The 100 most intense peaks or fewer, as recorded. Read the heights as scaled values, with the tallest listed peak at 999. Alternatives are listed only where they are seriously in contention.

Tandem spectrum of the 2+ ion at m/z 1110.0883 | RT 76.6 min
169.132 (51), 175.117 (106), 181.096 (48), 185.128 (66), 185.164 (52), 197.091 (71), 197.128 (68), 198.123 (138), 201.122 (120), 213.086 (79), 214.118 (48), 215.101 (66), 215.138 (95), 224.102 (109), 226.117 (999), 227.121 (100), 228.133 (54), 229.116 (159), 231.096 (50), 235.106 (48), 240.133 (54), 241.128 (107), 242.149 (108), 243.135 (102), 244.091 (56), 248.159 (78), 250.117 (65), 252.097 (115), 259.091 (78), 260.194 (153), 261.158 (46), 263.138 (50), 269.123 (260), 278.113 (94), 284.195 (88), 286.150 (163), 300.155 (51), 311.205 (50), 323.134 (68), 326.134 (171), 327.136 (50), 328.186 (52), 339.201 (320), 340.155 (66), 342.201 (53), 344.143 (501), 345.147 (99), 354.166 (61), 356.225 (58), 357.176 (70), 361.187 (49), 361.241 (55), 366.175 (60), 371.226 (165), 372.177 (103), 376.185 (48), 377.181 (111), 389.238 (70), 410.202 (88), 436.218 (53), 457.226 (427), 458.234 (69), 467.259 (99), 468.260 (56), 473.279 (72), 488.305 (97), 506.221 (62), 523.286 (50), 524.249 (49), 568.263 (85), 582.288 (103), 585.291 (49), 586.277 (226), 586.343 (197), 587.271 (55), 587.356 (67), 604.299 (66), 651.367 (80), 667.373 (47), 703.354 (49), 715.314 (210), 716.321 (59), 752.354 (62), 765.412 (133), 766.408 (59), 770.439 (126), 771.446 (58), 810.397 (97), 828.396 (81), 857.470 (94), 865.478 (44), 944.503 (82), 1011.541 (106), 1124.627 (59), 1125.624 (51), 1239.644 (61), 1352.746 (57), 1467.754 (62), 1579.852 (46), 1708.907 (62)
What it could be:
1. K[+43.0058]NPQLQDLDIFVNYVEIK (85%)
PTMs: carbamylation on K1; Molecular formula: C101H159N25O31; Monoisotopic mass: 2218.1634 Da; Precursor error: -0.6 ppm; Matched intensity: 16%; Observed mass: 2218.162 Da; Stretches of unproven order: K1-N2, P3-Q4, L5-Q6, F11-V12, I17-K18
Fragment annotation:
* 269.123 = b2-NH3
* 371.226 = y3-H2O
* 286.150 = b2
* 260.194 = y2
* 765.412 = y6
* 1011.541 = y8
* 488.305 = y4
* 651.367 = y5
* 389.238 = y3
* 1467.754 = y12
* 1708.907 = y14
* 1239.644 = y10
* 366.175 = b3-NH3
* 1124.627 = y9
* 1352.746 = y11
* 1125.624 = y9 isotope

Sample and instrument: Digestion: trypsin. Peptides were fragmented with HCD.